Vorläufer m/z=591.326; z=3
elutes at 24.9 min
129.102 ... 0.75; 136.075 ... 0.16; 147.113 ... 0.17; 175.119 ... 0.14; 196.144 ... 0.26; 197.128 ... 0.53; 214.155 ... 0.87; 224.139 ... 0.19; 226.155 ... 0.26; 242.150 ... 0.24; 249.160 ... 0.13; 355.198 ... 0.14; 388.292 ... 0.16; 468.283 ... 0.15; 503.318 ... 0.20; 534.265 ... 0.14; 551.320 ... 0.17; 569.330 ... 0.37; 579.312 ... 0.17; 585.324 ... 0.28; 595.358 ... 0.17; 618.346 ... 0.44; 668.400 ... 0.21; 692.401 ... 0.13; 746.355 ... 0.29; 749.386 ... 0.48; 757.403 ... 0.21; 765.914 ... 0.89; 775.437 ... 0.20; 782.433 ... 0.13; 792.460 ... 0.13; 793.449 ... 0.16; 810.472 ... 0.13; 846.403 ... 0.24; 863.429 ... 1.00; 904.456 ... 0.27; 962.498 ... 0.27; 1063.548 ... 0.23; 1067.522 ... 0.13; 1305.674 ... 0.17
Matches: {"QLPKELTVNMDDKLK": "high, 99%"}
Modifications: none
Molecular formula: C77H134N20O25S
Monoisotopic mass: 1770.9550 Da
Explained intensity: 76%
Bond coverage: 10 of 14
Fragment matches: 863.429: y7, 765.914: y13++, 214.155: a2, 129.102: y1-H2O, 749.386: y6, 618.346: y5, 569.330: internal-PKELT, 585.324: precursor-H2O+++, 962.498: y8, 226.155: internal-PK, 242.150: b2, 846.403: y7-NH3, 1063.548: y9, 668.400: internal-PKELTV, 757.403: y13-NH3++, 503.318: y4, 224.139: b2-H2O, 579.312: b5-NH3, 147.113: y1, 1305.674: y11, 388.292: y3, 793.449: b7-NH3, 468.283: internal-LPKE, 355.198: internal-PKE, 792.460: b7-H2O, 692.401: b6-NH3, 810.472: b7

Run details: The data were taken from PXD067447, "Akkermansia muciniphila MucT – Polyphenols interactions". Sample organism: Akkermansia muciniphila ATCC BAA-835. The sample: strain: MucT (ATCC BAA-835); material: cells; medium: basal medium; treatment: vehicle control; time: 12 h. Digestion: trypsin. Spectra from Orbitrap Exploris 480, fragmentation method HCD.